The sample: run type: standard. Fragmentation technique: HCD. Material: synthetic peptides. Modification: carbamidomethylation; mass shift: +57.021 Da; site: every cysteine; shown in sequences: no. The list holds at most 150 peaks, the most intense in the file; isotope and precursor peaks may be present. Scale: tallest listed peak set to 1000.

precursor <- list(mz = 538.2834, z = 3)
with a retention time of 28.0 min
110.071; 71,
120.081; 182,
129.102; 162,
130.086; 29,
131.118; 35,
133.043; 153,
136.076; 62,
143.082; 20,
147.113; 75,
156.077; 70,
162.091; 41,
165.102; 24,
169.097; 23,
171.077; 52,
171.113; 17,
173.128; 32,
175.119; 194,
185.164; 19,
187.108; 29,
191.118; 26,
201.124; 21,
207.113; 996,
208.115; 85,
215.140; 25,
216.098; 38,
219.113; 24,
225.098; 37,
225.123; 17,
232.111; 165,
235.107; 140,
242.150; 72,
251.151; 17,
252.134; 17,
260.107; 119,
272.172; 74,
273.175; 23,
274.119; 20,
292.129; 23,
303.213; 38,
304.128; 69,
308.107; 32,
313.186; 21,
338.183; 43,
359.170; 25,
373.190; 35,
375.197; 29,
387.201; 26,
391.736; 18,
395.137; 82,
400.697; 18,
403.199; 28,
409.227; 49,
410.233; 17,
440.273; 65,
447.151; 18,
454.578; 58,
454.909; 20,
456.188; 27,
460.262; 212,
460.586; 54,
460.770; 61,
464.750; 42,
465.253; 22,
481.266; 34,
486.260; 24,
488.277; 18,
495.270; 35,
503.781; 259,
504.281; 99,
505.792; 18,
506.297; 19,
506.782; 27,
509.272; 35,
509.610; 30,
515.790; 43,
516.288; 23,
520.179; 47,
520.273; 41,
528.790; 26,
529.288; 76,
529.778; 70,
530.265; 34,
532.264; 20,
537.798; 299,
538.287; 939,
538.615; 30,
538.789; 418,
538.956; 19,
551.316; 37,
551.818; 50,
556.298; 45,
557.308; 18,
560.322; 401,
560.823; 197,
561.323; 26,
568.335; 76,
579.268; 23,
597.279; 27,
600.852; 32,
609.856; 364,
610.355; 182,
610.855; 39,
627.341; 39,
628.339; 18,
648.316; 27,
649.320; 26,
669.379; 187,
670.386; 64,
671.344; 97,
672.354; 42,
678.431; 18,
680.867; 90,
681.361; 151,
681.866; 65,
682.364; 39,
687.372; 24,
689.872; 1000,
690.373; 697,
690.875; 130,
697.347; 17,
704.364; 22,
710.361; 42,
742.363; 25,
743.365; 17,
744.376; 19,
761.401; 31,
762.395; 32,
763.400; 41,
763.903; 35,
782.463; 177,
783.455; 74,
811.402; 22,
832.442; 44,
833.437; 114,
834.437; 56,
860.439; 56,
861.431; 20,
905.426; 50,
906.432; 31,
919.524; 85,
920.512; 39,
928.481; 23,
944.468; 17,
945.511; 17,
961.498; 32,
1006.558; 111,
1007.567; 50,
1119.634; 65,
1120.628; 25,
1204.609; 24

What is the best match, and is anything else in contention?
SFCVLSHLTQHKR
How sure: high, 99%

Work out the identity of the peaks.
110.071 → immonium H
120.081 → immonium F
133.043 → immonium C(cam)
173.128 → internal LS-28
175.119 → y1
201.124 → internal LS
207.113 → a2
208.115 → a2 M+1
215.140 → internal LT
225.098 → internal SH
232.111 → internal CV-28
235.107 → b2
251.151 → internal HL
260.107 → internal CV
303.213 → y2
308.107 → internal FC
338.183 → internal LSH
373.190 → internal CVL
391.736 → y6^2+
395.137 → b3
440.273 → y3
460.262 → y7^2+
495.270 → y8-17^2+
503.781 → y8^2+
504.281 → y8^2+ M+1
509.272 → y12^3+
509.610 → y12^3+ M+1
538.287 → prec^3+
551.316 → y9-18^2+
551.818 → y9-18^2+ M+1
560.322 → y9^2+
560.823 → y9^2+ M+1
561.323 → y9^2+ M+2
568.335 → y4
600.852 → y10-18^2+
609.856 → y10^2+
610.355 → y10^2+ M+1
610.855 → y10^2+ M+2
669.379 → y5
670.386 → y5 M+1
680.867 → y11-18^2+
681.361 → y11-17^2+
681.866 → y11-17^2+ M+1
682.364 → y11-17^2+ M+2
689.872 → y11^2+
690.373 → y11^2+ M+1
690.875 → y11^2+ M+2
763.400 → y12^2+
763.903 → y12^2+ M+1
782.463 → y6
919.524 → y7
944.468 → b8
1006.558 → y8
1007.567 → y8 M+1
1119.634 → y9
1120.628 → y9 M+1